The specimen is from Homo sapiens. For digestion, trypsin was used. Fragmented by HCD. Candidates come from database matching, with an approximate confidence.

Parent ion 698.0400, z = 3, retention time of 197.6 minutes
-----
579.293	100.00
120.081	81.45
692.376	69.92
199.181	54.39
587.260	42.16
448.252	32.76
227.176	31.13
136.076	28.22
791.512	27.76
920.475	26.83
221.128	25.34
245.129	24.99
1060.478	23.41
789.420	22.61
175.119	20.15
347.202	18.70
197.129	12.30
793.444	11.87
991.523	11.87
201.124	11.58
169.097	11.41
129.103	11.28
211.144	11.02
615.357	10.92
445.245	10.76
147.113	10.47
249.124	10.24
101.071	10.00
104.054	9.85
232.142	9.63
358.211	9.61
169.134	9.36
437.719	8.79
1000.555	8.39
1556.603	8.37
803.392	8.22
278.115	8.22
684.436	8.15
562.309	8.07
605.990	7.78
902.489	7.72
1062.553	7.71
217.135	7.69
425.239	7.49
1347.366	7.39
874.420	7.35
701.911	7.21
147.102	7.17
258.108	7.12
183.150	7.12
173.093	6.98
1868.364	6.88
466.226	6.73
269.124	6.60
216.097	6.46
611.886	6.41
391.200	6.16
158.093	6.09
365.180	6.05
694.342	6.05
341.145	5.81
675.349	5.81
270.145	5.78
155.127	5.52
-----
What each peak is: 175.12: y1 | 347.20: y3 | 448.25: y4 | 579.29: y5 | 692.38: y6 | 991.52: y9 | 1062.55: y10 | 227.18: b2 | 158.09: y1-NH3 | 675.35: y6-NH3 | 199.18: a2 | 173.09: internal-TA | 183.15: internal-LP-CO | 201.12: internal-LS | 211.14: internal-LP | 217.14: internal-PF-CO | 245.13: internal-PF | 258.11: internal-AAD | 358.21: internal-LPF | 445.25: internal-PFLS | 104.05: immonium M | 120.08: immonium F
Top hit: ILPFLSTEQ(deam)AADILMTTAR
Conf.: 0.60
Competing matches: ILPFLSTEQAADILMTTAR with an M+1 precursor, probability 0.40
The extra dalton could be deamidation or an isotope peak.
Protein match: Protein PAT1 homolog 1 (PATL1, Q86TB9)
Neutral mass: 2091.098 Da